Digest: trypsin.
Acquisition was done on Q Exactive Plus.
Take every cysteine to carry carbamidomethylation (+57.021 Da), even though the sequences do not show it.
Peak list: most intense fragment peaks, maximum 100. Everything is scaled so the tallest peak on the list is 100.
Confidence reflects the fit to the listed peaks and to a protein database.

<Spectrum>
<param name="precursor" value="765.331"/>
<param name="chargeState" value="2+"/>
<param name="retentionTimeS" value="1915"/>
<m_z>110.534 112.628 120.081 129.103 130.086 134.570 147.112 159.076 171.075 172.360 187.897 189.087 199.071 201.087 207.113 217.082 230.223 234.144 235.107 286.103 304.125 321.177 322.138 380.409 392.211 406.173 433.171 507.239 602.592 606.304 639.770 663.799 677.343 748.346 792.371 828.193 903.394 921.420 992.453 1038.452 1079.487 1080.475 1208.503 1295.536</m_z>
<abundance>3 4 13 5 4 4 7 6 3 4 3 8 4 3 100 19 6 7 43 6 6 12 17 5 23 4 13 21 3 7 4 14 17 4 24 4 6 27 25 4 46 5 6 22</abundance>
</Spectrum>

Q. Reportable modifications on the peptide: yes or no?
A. No, none.

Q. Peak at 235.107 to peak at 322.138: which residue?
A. The residue matching the gap of 87.031 is serine (S), residue mass 87.032.

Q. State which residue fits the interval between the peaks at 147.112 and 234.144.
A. A gap of 87.032 fits serine (S), residue mass 87.032.

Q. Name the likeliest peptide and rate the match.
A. SFSESAEDAVDASSK [99%]

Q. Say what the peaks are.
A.
ion	m/z
y1	147.112
y2	234.144
y3	321.177
y4	392.211
y5	507.239
y6	606.304
y7	677.343
y8	792.371
y9	921.420
y10	992.453
y11	1079.487
y13	1295.536
b2	235.107
b3	322.138
y1-H2O	129.103
y1-NH3	130.086
y9-H2O	903.394
y13-NH3++	639.770
b3-H2O	304.125
b4-H2O	433.171
a2	207.113
internal SA	159.076
internal SE-CO	189.087
internal SE-H2O	199.071
internal AE	201.087
internal SE	217.082
immonium F	120.081

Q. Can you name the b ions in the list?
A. b2 and b3.